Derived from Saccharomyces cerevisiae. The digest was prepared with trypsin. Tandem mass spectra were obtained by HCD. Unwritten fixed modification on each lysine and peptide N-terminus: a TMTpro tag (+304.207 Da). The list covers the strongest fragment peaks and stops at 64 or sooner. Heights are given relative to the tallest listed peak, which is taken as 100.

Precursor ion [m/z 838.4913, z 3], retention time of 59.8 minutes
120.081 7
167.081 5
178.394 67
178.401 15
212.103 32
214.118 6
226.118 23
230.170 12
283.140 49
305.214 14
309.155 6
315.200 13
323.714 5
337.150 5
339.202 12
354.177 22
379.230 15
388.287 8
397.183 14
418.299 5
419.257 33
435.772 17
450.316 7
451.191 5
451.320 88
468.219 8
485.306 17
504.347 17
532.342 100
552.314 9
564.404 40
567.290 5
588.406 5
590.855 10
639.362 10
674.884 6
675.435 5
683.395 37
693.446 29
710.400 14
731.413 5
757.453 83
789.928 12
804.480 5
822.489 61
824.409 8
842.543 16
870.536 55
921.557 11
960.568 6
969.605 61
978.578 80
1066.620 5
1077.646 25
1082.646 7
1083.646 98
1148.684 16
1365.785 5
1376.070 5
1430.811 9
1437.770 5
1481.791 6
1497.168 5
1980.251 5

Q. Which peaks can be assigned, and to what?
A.
- y1 +K, 451.32
- y2 +L, 564.40
- y3 +E, 693.45
- y4 +E, 822.49
- y5 +V, 921.56
- y6 +G, 978.58
- y7 +V, 1077.65
- y8 +A, 1148.68
- y11 +PNA, 1430.81
- b1 +N, 419.26
- b2 +I, 532.34
- b4 +PQ, 757.45
- b5 +I, 870.54
- b6 +V, 969.61
- b7 +N, 1083.65
- b10 +PNA, 1365.79
- y3-H2O, 675.44
- y4-H2O, 804.48
- y6-H2O, 960.57
- b7-NH3, 1066.62
- a2, 504.35
- a5, 842.54
- internal NP, 212.10
- internal VN, 214.12
- internal PQ, 226.12
- internal PNA, 283.14
- internal IPQ, 339.20
- internal PNAA, 354.18
- internal NPNA, 397.18
- internal PQIVN, 552.31
- intact tag, 305.21

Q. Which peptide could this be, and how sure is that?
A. NIPQIVNPNAAVGVEELK
Estimated probability: 0.99